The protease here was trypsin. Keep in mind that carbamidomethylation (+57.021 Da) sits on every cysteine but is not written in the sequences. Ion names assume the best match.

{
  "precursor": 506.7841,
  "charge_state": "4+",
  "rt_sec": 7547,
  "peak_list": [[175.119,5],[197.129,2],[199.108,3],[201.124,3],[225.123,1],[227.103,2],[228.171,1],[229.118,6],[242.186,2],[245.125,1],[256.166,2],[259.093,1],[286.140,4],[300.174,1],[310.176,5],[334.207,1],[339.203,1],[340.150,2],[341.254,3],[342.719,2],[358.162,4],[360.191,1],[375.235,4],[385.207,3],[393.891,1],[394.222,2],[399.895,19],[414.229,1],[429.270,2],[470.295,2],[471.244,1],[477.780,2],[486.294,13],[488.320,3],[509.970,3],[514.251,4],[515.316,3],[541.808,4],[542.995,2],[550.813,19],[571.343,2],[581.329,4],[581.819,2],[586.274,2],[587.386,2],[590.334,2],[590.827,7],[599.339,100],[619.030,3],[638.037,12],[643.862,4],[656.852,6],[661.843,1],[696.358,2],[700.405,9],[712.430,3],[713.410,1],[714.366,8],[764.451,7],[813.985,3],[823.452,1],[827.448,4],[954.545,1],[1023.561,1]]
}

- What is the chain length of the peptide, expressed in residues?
  17 amino acid residues.

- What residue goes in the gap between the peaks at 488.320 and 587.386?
  The residue mass of valine (V) is 99.068, which matches the gap of 99.066.

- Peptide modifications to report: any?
  None to report.

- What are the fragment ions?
  175.119: y1 +R, 375.235: y3 +LS, 488.320: y4 +I, 587.386: y5 +V, 429.270: y7^2 +NR, 486.294: y8^2 +N, 550.813: y9^2 +E, 399.895: y10^3 +P, 656.852: y11^2 +D, 242.186: b2 +IK, 341.254: b3 +V, 470.295: b4 +E, 599.339: b5 +E, 300.174: b5^2, 712.430: b6 +L, 827.448: b7 +D, 414.229: b7^2, 245.125: y2-NH3, 954.545: y8-NH3, 477.780: y8-NH3^2, 541.808: y9-H2O^2, 590.334: y10-H2O^2, 590.827: y10-NH3^2, 581.329: b5-H2O, 571.343: a5, 199.108: int(PE-CO), 201.124: int(LS), 227.103: int(PE), 228.171: int(KV), 229.118: int(VE), 259.093: int(EE), 340.150: int(VEE-H2O), 358.162: int(VEE), 471.244: int(VEEL)

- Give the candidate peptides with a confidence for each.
  1) IKVEELDPENNRVILSR	0.99

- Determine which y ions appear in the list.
  y1, y3, y4, y5, y7, y8, y9, y10 and y11.